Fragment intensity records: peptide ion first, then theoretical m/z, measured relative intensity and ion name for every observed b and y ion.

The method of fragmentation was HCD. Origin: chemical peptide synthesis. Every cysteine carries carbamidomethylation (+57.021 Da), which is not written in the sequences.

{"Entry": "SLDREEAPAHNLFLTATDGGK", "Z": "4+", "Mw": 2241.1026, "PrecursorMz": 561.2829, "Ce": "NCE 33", "ms2": [[131.081, 1, "y3²⁺"], [147.113, 9, "y1"], [201.123, 6, "b2"], [204.134, 5, "y2"], [239.119, 2, "y5²⁺"], [261.156, 32, "y3"], [274.637, 1, "y6²⁺"], [316.150, 6, "b3"], [325.161, 2, "y7²⁺"], [365.672, 2, "b6²⁺"], [376.183, 14, "y4"], [401.190, 4, "b7²⁺"], [407.527, 4, "b11³⁺"], [449.717, 1, "b8²⁺"], [472.251, 1, "b4"], [477.230, 38, "y5"], [494.244, 1, "b13³⁺"], [548.267, 36, "y6"], [553.765, 24, "b10²⁺"], [565.621, 2, "b15³⁺"], [610.786, 100, "b11²⁺"], [637.330, 3, "y12²⁺"], [649.315, 51, "y7"], [667.328, 100, "b12²⁺"], [681.336, 5, "y19³⁺"], [721.375, 5, "y14²⁺"], [730.337, 13, "b6"], [740.863, 45, "b13²⁺"], [756.894, 1, "y15²⁺"], [762.399, 11, "y8"], [797.405, 9, "b14²⁺"], [801.374, 14, "b7"], [847.928, 1, "b15²⁺"], [883.447, 1, "b16²⁺"], [898.427, 1, "b8"], [909.468, 3, "y9"], [969.464, 10, "b9"], [1106.522, 3, "b10"], [1136.595, 1, "y11"]]}

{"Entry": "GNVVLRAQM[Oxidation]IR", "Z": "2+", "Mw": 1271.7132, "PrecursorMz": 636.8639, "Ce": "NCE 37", "ms2": [[172.072, 100, "b2"], [175.119, 74, "y1"], [271.140, 86, "b3"], [288.203, 17, "y2"], [370.208, 18, "b4"], [563.297, 4, "y4"], [634.334, 10, "y5"], [639.394, 12, "b6"], [710.431, 12, "b7"], [838.489, 17, "b8"]]}

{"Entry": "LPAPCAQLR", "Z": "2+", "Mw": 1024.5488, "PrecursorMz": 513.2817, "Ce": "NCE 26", "ms2": [[175.119, 20, "y1"], [211.144, 32, "b2"], [282.181, 32, "b3"], [372.695, 84, "y6²⁺"], [408.213, 27, "y7²⁺"], [456.740, 91, "y8²⁺"], [647.329, 9, "y5"], [744.382, 100, "y6"], [815.419, 45, "y7"], [912.472, 12, "y8"]]}

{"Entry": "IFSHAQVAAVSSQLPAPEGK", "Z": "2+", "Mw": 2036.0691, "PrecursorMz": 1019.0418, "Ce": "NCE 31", "ms2": [[204.134, 19, "y2"], [430.230, 100, "y4"], [485.251, 12, "b4"], [556.288, 31, "b5"], [556.298, 31, "b11²⁺"], [598.320, 99, "y6"], [684.346, 34, "b6"], [711.404, 18, "y7"], [783.415, 38, "b7"], [845.450, 7, "y17²⁺"], [854.452, 23, "b8"], [888.966, 6, "y18²⁺"], [925.489, 27, "b9"], [926.494, 13, "y9"], [1013.526, 22, "y10"], [1024.557, 28, "b10"], [1112.595, 15, "y11"], [1183.632, 19, "y12"], [1254.669, 36, "y13"], [1326.680, 7, "b13"], [1353.737, 19, "y14"], [1439.764, 18, "b14"], [1481.796, 6, "y15"], [1552.833, 12, "y16"], [1607.854, 7, "b16"]]}

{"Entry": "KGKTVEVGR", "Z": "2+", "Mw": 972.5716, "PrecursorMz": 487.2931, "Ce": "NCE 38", "ms2": [[175.119, 98, "y1"], [186.124, 21, "b2"], [232.140, 10, "y2"], [314.219, 11, "b3"], [331.209, 25, "y3"], [394.735, 11, "y7²⁺"], [460.251, 20, "y4"], [559.320, 41, "y5"], [660.367, 97, "y6"], [788.462, 28, "y7"], [845.484, 100, "y8"]]}

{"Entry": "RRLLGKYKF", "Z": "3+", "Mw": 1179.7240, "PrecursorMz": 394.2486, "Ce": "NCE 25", "ms2": [[157.108, 2, "b2²⁺"], [166.086, 34, "y1"], [213.650, 1, "b3²⁺"], [293.173, 1, "y4²⁺"], [294.181, 4, "y2"], [298.703, 1, "b5²⁺"], [362.751, 14, "b6²⁺"], [444.282, 15, "b7²⁺"], [457.245, 1, "y3"], [508.330, 100, "b8²⁺"], [642.361, 1, "y5"], [724.494, 2, "b6"], [755.445, 1, "y6"]]}

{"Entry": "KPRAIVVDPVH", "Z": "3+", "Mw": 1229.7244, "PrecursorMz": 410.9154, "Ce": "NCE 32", "ms2": [[156.077, 100, "y1"], [176.603, 1, "y3²⁺"], [227.150, 1, "b4²⁺"], [255.145, 6, "y2"], [283.692, 4, "b5²⁺"], [333.227, 6, "b6²⁺"], [352.198, 27, "y3"], [382.256, 1, "b3"], [382.761, 2, "b7²⁺"], [389.727, 1, "y7²⁺"], [440.274, 6, "b8²⁺"], [453.293, 2, "b4"], [467.225, 9, "y4"], [488.801, 1, "b9²⁺"], [551.822, 16, "y10²⁺"], [566.293, 6, "y5"], [566.377, 9, "b5"], [665.446, 10, "b6"], [764.514, 2, "b7"], [849.483, 1, "y8"], [879.541, 9, "b8"], [976.594, 1, "b9"]]}

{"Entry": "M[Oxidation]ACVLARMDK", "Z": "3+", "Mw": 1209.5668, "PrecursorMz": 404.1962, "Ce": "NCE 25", "ms2": [[147.113, 54, "y1"], [219.080, 16, "b2"], [310.663, 30, "y5²⁺"], [367.205, 40, "y6²⁺"], [379.110, 6, "b3"], [393.180, 7, "y3"], [409.704, 4, "b7²⁺"], [416.739, 41, "y7²⁺"], [475.224, 27, "b8²⁺"], [496.754, 100, "y8²⁺"], [532.273, 69, "y9²⁺"], [549.281, 9, "y4"], [620.318, 25, "y5"], [733.403, 37, "y6"], [832.471, 15, "y7"]]}

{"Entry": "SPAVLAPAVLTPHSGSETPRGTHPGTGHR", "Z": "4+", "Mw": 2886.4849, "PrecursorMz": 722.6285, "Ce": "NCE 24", "ms2": [[175.119, 2, "y1"], [185.092, 10, "b2"], [256.129, 30, "b3"], [355.198, 32, "b4"], [468.282, 19, "b5"], [539.319, 19, "b6"], [590.951, 1, "y17³⁺"], [623.302, 10, "y18³⁺"], [637.329, 3, "y12²⁺"], [656.984, 3, "y19³⁺"], [694.679, 2, "y20³⁺"], [727.702, 4, "y21³⁺"], [773.877, 2, "y15²⁺"], [783.732, 100, "y23³⁺"], [807.411, 49, "y24³⁺"], [817.393, 3, "y16²⁺"], [845.105, 50, "y25³⁺"], [878.128, 9, "y26³⁺"], [885.923, 2, "y17²⁺"], [901.807, 5, "y27³⁺"], [934.449, 20, "y18²⁺"], [984.973, 7, "y19²⁺"], [1041.515, 5, "y20²⁺"], [1091.049, 1, "y21²⁺"], [1175.094, 5, "y23²⁺"]]}

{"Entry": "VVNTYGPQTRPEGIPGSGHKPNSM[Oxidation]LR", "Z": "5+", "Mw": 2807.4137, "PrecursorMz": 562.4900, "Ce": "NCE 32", "ms2": [[175.119, 4, "y1"], [199.144, 35, "b2"], [288.203, 1, "y2"], [313.187, 9, "b3"], [352.519, 1, "y9³⁺"], [367.187, 11, "y6²⁺"], [381.529, 2, "y10³⁺"], [400.536, 1, "y11³⁺"], [414.235, 7, "b4"], [431.234, 9, "y7²⁺"], [432.887, 100, "y12³⁺"], [499.764, 5, "y8²⁺"], [522.270, 2, "y4"], [528.274, 6, "y9²⁺"], [558.793, 3, "b10²⁺"], [564.954, 1, "y16³⁺"], [571.790, 12, "y10²⁺"], [577.298, 2, "b5"], [600.301, 34, "y11²⁺"], [616.988, 1, "y17³⁺"], [634.320, 2, "b6"], [636.313, 3, "y5"], [648.828, 75, "y12²⁺"], [650.671, 7, "y18³⁺"], [693.357, 6, "y19³⁺"], [700.352, 2, "b13²⁺"], [705.370, 1, "y13²⁺"], [725.708, 20, "y20³⁺"], [731.372, 1, "b7"], [733.366, 54, "y6"], [733.880, 2, "y14²⁺"], [744.715, 59, "y21³⁺"], [799.069, 27, "y22³⁺"], [805.420, 1, "b15²⁺"], [846.928, 2, "y16²⁺"], [861.461, 7, "y7"], [870.766, 1, "y24³⁺"], [960.479, 1, "b9"], [998.520, 1, "y8"], [1055.542, 1, "y9"], [1116.569, 1, "y21²⁺"], [1116.580, 1, "b10"], [1296.648, 2, "y12"], [1399.696, 1, "b13"]]}

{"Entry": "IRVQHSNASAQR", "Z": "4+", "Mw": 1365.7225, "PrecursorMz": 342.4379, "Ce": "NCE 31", "ms2": [[152.092, 1, "y2²⁺"], [175.119, 29, "y1"], [187.611, 2, "y3²⁺"], [231.127, 1, "y4²⁺"], [249.163, 1, "b4²⁺"], [270.192, 6, "b2"], [303.178, 59, "y2"], [317.693, 31, "b5²⁺"], [361.209, 35, "b6²⁺"], [369.261, 3, "b3"], [374.215, 81, "y3"], [418.230, 100, "b7²⁺"], [453.749, 34, "b8²⁺"], [461.247, 20, "y4"], [497.319, 29, "b4"], [634.378, 15, "b5"], [721.410, 3, "b6"], [835.453, 1, "b7"]]}

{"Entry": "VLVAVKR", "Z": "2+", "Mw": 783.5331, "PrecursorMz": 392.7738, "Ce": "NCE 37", "ms2": [[175.119, 48, "y1"], [213.160, 36, "b2"], [237.163, 7, "y4²⁺"], [286.698, 8, "y5²⁺"], [303.214, 9, "y2"], [312.228, 1, "b3"], [343.240, 2, "y6²⁺"], [383.265, 1, "b4"], [402.282, 17, "y3"], [473.319, 77, "y4"], [572.388, 100, "y5"], [685.472, 23, "y6"]]}

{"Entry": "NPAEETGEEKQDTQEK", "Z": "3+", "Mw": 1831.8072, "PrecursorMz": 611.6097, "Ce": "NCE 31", "ms2": [[147.113, 17, "y1"], [212.103, 32, "b2"], [276.155, 12, "y2"], [283.140, 18, "b3"], [503.246, 18, "y8²⁺"], [505.262, 15, "y4"], [596.278, 33, "y10²⁺"], [620.289, 21, "y5"], [646.802, 100, "y11²⁺"], [711.323, 47, "y12²⁺"], [748.347, 26, "y6"], [775.844, 90, "y13²⁺"], [811.363, 95, "y14²⁺"], [859.889, 20, "y15²⁺"]]}